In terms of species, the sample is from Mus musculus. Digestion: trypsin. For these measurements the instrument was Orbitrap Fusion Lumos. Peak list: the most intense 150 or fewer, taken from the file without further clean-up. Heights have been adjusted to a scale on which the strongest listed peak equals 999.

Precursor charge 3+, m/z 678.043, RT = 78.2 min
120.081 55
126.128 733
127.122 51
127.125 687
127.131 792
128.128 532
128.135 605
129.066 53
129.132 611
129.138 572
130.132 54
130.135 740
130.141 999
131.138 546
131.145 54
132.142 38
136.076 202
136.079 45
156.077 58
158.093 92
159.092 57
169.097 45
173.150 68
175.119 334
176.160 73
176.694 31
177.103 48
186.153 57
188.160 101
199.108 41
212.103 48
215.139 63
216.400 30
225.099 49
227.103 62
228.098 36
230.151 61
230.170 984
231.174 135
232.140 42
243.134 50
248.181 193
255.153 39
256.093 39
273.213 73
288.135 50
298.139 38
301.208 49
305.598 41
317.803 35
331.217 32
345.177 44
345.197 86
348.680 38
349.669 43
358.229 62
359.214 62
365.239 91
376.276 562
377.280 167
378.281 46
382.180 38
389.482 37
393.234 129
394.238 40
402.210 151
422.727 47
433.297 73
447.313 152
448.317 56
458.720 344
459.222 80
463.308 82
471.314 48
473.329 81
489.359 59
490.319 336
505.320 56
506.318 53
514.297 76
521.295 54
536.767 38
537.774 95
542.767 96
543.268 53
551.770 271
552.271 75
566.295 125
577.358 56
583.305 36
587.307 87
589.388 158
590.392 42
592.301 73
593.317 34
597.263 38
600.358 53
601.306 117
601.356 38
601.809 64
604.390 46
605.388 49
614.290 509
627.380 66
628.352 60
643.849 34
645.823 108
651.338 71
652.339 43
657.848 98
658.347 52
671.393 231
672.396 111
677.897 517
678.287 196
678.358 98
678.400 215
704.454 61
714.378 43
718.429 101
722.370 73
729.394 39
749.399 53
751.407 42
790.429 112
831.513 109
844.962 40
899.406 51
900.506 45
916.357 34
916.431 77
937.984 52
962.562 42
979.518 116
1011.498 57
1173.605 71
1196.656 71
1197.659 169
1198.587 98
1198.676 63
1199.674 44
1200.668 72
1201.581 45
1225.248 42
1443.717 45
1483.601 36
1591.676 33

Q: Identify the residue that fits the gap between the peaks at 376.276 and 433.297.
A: They sit 57.021 apart, and that matches glycine (G) (residue mass 57.021).

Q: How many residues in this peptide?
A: It has 15 residues.

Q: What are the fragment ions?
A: y1 = 376.276, y2 = 433.297, y3 = 490.319, y4 = 589.388, y5 = 718.429, y6 = 831.513, b1 = 345.197, b6 = 916.431, b6++ = 458.720, b8++ = 551.770, b9++ = 601.306, b10++ = 657.848, b11 = 1443.717, b11++ = 722.370, b6-NH3 = 899.406, b8-H2O++ = 542.767, b9-H2O++ = 592.301, cleaved tag = 230.170, reporter ion = 126.128, reporter ion = 127.122, reporter ion = 127.125, reporter ion = 127.131, reporter ion = 128.128, reporter ion = 128.135, reporter ion = 129.132, reporter ion = 129.138, reporter ion = 130.132, reporter ion = 130.135, reporter ion = 130.141, reporter ion = 131.138, reporter ion = 131.145, reporter ion isotope = 132.142, cleaved tag isotope = 231.174, y1 isotope = 377.280, y1 2nd isotope = 378.281, b6++ isotope = 459.222, b8-H2O++ isotope = 543.268, b8++ isotope = 552.271, y4 isotope = 590.392, b9++ isotope = 601.809, b10++ isotope = 658.347

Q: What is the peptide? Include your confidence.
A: (+229.16)-DDRGQDVSVLEVGGK(+229.16)
Estimated confidence: 99%

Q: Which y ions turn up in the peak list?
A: y1, y2, y3, y4, y5 and y6.

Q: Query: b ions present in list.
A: b1, b6, b8, b9, b10 and b11.

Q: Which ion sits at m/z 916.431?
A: m/z 916.431 is identified as b6, representing the first 6 residues (DDRGQD), charge 1+.

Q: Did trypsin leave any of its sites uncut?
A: The number of missed sites is 1: after R3.